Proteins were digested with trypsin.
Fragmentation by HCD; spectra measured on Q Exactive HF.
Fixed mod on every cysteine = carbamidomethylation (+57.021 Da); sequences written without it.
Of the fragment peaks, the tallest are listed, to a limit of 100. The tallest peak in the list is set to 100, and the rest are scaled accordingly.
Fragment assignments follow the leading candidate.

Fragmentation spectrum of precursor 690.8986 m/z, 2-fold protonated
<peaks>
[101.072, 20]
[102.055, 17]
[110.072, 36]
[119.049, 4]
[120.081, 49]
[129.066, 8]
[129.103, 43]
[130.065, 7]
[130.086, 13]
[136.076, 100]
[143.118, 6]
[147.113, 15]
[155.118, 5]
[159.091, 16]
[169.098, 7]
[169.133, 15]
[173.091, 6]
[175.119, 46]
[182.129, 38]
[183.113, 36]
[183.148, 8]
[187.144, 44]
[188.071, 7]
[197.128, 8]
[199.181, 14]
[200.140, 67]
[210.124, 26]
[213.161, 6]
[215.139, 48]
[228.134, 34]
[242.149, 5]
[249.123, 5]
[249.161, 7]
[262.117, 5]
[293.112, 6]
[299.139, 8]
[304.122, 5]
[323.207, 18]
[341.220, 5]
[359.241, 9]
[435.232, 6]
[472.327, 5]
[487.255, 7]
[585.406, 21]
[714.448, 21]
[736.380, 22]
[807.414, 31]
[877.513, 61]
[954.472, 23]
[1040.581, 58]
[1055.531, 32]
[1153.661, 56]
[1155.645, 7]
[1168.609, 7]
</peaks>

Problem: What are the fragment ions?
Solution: 175.119 y1; 359.241 y3; 472.327 y4; 585.406 y5; 714.448 y6; 877.513 y7; 1040.581 y8; 1153.661 y9; 228.134 b2; 341.220 b3; 210.124 b2-H2O; 323.207 b3-H2O; 487.255 b4-NH3; 101.072 a1; 200.140 a2; 213.161 internal VL; 293.112 internal YE; 102.055 immonium E; 136.076 immonium Y

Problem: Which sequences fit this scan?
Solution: QVLYYELLAIR
Probability correct: 99%